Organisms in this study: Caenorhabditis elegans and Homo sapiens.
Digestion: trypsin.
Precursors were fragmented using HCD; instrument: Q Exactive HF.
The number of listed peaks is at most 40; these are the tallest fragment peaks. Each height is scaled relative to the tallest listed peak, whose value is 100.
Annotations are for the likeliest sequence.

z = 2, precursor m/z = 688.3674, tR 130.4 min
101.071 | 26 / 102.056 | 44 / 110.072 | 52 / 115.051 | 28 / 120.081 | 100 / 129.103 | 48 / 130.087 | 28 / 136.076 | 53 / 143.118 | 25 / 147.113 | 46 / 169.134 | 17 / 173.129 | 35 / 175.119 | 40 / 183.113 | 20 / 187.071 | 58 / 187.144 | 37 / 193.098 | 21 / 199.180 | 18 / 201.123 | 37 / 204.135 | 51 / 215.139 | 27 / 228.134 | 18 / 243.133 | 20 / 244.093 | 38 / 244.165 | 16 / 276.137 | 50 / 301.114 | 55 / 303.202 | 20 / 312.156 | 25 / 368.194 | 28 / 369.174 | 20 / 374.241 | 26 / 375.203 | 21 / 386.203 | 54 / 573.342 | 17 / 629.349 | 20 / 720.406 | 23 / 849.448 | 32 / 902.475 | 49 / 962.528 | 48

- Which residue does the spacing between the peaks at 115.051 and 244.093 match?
  Delta = 129.042; match: glutamate (E) (residue mass 129.043).

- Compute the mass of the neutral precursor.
  The m/z less the proton mass (1.00728), all multiplied by 2, is 1374.720 Da.

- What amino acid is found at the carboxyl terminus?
  Lysine, i.e. K.

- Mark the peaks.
  101.071 imm(Q)
102.056 imm(E)
115.051 b2+
120.081 imm(F)
129.103 y1-H2O+
130.087 y1-NH3+
147.113 y1+
204.135 y2+
228.134 internal AVG
244.093 b3+
301.114 b4+
303.202 y3+
374.241 y4+
573.342 y6+
720.406 y7+
849.448 y8+
962.528 y9+

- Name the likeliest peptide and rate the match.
  1. GGEGIIEFAQAVGK (confident)

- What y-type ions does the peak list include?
  y1, y2, y3, y4, y6, y7, y8 and y9.